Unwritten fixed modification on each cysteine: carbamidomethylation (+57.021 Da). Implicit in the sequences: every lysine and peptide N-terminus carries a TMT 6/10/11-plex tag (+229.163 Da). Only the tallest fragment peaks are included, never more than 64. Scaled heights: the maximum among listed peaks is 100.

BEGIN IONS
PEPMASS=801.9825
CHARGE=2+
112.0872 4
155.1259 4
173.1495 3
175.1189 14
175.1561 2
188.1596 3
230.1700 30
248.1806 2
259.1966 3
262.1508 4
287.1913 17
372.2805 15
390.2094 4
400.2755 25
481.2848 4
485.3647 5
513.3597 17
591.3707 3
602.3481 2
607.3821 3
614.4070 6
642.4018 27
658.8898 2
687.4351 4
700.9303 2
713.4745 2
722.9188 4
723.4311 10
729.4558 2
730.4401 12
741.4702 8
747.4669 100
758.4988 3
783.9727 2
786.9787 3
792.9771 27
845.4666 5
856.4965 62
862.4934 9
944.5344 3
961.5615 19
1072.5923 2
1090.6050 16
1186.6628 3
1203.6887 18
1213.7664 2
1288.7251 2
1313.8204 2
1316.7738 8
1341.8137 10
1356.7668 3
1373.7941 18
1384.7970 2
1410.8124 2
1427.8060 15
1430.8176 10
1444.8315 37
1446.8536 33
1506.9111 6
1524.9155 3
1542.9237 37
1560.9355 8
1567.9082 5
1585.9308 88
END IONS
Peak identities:
ion	m/z
immonium R-NH3	112.0872
y1	175.1189
cleaved tag	230.1700
a1	259.1966
y2	262.1508
b1	287.1913
a2	372.2805
y3	390.2094
b2	400.2755
y6²⁺	481.2848
a3	485.3647
b3	513.3597
y8²⁺	602.3481
b7²⁺	607.3821
a4	614.4070
b4	642.4018
y9²⁺	658.8898
a5	713.4745
y4-H2O	729.4558
y4-NH3	730.4401
b5	741.4702
y4	747.4669
precursor-H2O²⁺	792.9771
y5-NH3	845.4666
b6	856.4965
y5	862.4934
y6-NH3	944.5344
y6	961.5615
y7-H2O	1072.5923
y7	1090.6050
y8-NH3	1186.6628
y8	1203.6887
a8	1313.8204
y9	1316.7738
b8	1341.8137
Call: GLLEVDKQSR [99%]
PTMs: only the fixed ones | Calculated mass: 1601.9507 Da | Error: -0.1 ppm | Share of listed intensity explained: 61% | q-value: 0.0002 | Precursor neutral mass: 1601.950 Da

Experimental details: Sample from Staphylococcus aureus. Recorded for this sample: tmt mix: ticagrelor doses and temperatures (2D thermal proteome profiling). The proteins had been digested by trypsin. The instrument in this experiment was Q Exactive.